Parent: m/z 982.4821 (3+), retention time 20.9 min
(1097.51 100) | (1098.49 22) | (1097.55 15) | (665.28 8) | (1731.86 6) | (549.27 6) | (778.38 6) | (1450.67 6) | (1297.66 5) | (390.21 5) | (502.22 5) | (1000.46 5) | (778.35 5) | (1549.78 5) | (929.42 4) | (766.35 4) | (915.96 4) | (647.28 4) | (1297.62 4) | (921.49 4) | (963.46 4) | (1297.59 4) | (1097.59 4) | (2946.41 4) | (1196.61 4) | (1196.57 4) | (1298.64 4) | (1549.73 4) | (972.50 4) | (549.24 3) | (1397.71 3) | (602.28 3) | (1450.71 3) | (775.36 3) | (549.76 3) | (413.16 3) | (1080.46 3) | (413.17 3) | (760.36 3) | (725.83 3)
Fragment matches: {"y3": 390.21, "b4-H2O": 413.16, "b5": 502.22, "b6": 665.28, "b7-H2O": 760.36, "y6": 766.35, "y7": 929.42, "y8": 1000.46, "y9-NH3": 1080.46, "y9": 1097.51, "y10": 1196.57, "y11": 1297.62, "b14": 1450.67, "b15": 1549.73, "y14-NH3": 1549.78, "b17-H2O": 1731.86}
Rank 1: ETAEAYLGQTVTDAVVTVPAYFNDSQR
Chance of being right: 90%
Alternative assignments: nothing close
Molecular formula: C129H197N33O46
Calculated mass: 2944.4090 Da
Precursor error: +5.2 ppm
Explained intensity: 58%
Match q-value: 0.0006
Stretches of unproven order: E1-A5, L7-A14, F22-D24, S25-R27

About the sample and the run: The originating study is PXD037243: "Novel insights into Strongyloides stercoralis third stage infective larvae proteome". Sample species: Strongyloides stercoralis. Sample details: material: infective third-stage larvae (iL3); time: 3 days agar plate culture; extract: RapiGest SF in TEAB lysate, tryptic digest. The enzyme used for digestion was trypsin. Spectrometer: TripleTOF 5600.